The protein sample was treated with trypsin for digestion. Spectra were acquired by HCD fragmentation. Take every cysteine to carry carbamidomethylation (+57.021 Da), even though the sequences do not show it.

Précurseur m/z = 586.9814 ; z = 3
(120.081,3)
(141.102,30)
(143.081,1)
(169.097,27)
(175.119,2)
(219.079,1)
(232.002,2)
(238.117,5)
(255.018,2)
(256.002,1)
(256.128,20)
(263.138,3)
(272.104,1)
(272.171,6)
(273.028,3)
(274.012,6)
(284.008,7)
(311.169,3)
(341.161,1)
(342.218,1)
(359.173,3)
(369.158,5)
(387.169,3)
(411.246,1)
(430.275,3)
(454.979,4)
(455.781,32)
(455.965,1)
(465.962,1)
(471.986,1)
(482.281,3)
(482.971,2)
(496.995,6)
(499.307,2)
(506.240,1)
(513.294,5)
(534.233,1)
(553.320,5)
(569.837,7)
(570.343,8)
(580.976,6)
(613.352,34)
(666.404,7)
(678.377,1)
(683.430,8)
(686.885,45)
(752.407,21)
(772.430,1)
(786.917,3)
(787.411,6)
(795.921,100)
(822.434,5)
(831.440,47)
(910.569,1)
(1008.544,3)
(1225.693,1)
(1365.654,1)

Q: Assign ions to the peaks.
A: 175.12 is y1 +R, 272.17 is y2 +P, 499.31 is y4 +AR, 570.34 is y5 +A, 683.43 is y6 +L, 342.22 is y6(2+), 455.78 is y8(2+) +NI, 513.29 is y9(2+) +D, 569.84 is y10(2+) +I, 1225.69 is y11 +S, 613.35 is y11(2+), 686.89 is y12(2+) +F, 752.41 is y13(2+) +M, 795.92 is y14(2+) +S, 831.44 is y15(2+) +A, 169.10 is b2 +PA, 256.13 is b3 +S, 387.17 is b4 +M, 534.23 is b5 +F, 411.25 is y3-NH3, 482.28 is y4-NH3, 553.32 is y5-NH3, 666.40 is y6-NH3, 678.38 is y12-NH3(2+), 786.92 is y14-H2O(2+), 787.41 is y14-NH3(2+), 822.43 is y15-H2O(2+), 238.12 is b3-H2O, 369.16 is b4-H2O, 141.10 is a2, 359.17 is a4, 506.24 is a5, 580.98 is precursor-H2O(3+), 143.08 is int(AA), 219.08 is int(SM), 120.08 is imm F

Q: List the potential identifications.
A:
  PASMFSIDNILAARPR (99%)

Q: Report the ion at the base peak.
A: The ion observed at m/z 795.921 is y14(2+). It represents the last 14 residues (SMFSIDNILAARPR), charge 2+.

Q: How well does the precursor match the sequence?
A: By calculation the m/z is 586.9822, which means an error of -1.3 ppm.

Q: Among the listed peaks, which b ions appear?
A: b2, b3, b4 and b5.

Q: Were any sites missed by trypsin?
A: Missed sites: 0.